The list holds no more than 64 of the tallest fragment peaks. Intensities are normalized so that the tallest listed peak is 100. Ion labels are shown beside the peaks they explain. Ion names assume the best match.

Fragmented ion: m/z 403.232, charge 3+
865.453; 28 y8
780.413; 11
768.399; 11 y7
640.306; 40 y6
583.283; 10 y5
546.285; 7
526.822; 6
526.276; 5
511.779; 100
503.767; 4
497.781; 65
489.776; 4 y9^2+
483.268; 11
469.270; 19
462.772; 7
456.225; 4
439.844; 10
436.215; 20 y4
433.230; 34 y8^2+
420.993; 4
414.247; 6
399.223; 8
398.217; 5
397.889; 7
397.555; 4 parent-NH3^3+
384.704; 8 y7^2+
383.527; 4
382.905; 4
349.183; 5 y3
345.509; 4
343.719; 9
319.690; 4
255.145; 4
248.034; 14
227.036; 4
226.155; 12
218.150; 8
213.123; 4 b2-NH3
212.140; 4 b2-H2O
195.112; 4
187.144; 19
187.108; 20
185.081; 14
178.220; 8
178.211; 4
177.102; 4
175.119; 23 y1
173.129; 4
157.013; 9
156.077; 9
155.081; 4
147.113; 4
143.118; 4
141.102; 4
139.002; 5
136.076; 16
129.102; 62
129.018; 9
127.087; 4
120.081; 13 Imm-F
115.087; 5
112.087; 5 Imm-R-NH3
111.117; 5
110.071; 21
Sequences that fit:
1) KTIPKGFSSSR: confident
PTMs: none
Chemical formula: C53H90N16O16
Calculated monoisotopic mass: 1206.6721 Da
Matched intensity: 27%
Bond coverage: 8 of 10
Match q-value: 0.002
Protein match: DNA endonuclease RBBP8 (RBBP8, Q99708)
Position in protein: 526-536
Stretches of unproven order: K1-T2

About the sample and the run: Taxonomy: Homo sapiens. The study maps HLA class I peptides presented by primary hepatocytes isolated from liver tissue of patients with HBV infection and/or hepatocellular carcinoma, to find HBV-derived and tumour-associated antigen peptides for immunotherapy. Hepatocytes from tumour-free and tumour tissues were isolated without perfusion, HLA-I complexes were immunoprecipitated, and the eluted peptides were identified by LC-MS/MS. Recorded for this sample: extract: HLA-I bound peptides (immunoprecipitation). The samples were not digested with a protease. MS/MS on Orbitrap Fusion Lumos, fragmentation by HCD.